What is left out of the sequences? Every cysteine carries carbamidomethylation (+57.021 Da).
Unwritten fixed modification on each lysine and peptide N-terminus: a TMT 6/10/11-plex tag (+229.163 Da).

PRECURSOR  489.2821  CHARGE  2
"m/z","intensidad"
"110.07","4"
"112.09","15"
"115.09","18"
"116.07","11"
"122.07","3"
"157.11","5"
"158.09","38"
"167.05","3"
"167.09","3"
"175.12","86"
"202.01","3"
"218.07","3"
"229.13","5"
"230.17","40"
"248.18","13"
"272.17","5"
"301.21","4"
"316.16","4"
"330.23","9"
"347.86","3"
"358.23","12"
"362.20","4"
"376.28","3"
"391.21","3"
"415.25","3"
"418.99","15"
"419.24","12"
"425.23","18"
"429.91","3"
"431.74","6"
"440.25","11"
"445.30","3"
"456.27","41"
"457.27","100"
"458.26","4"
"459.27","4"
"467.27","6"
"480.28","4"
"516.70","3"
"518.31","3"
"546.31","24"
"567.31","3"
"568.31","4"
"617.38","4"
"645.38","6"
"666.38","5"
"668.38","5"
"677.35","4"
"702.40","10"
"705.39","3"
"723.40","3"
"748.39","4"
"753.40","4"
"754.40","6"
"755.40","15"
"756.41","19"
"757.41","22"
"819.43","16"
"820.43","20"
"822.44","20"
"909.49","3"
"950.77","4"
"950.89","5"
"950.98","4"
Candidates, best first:
* AGTSVGTR, 99%
Modifications: only the fixed ones; Error: -0.8 ppm; Intensity explained: 36%; Bonds covered: 7 of 7; Protein: IQ motif and ubiquitin-like domain-containing protein (CHLRE_12g502000v5, A0A2K3D359); Protein positions: 672-679; Precursor neutral mass: 976.550 Da; Order taken from the database: none
Assignments: 112.09 (imm. R-NH3), 157.11 (y1-H2O), 158.09 (y1-NH3), 175.12 (y1), 230.17 (intact tag), 301.21 (b1), 316.16 (y3-NH3), 330.23 (a2), 358.23 (b2), 459.27 (b3), 480.28 (precursor-H2O 2+), 518.31 (a4), 546.31 (b4), 617.38 (a5), 645.38 (b5), 677.35 (y7), 702.40 (b6)

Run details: Organism: Chlamydomonas reinhardtii. Cleaved with trypsin. Fragmentation type: HCD.